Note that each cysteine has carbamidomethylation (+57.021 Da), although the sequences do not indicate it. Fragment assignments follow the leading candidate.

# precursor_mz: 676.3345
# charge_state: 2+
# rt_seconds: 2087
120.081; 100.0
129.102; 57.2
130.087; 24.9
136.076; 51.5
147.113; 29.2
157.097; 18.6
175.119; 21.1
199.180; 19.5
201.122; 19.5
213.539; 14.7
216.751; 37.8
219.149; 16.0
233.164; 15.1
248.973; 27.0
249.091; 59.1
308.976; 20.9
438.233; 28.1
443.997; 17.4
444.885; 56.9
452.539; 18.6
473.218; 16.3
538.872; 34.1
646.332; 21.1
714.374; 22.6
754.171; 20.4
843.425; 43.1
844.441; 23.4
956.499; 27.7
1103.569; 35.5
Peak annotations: {"imm. F": 120.081, "b2": 249.091, "y1-H2O": 129.102, "imm. Y": 136.076, "y7": 843.425, "y9": 1103.569, "y1": 147.113, "y4": 438.233, "y8": 956.499, "y1-NH3": 130.087, "y6": 714.374}
Ranking:
#1 M(ox)TFIELYSGFK 0.99
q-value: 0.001
Protein's organism: Anncaliia algerae
Precursor neutral mass: 1350.654 Da

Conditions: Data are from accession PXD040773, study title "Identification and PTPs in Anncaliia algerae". Sample origin: Anncaliia algerae. The study sought new polar tube proteins of the microsporidian Anncaliia algerae. Polar tubes were purified from germinated spores, and their proteins were extracted in three ways (total extract, SDS extract, and sequential SDS then DTT extract) and identified by LC-MS/MS. Sample conditions: material: purified polar tubes from germinated spores; extract: total extract: 2.5% SDS with 100 mM DTT. Cleavage enzyme: trypsin. Tandem mass spectra were obtained on Q Exactive HF by means of HCD fragmentation.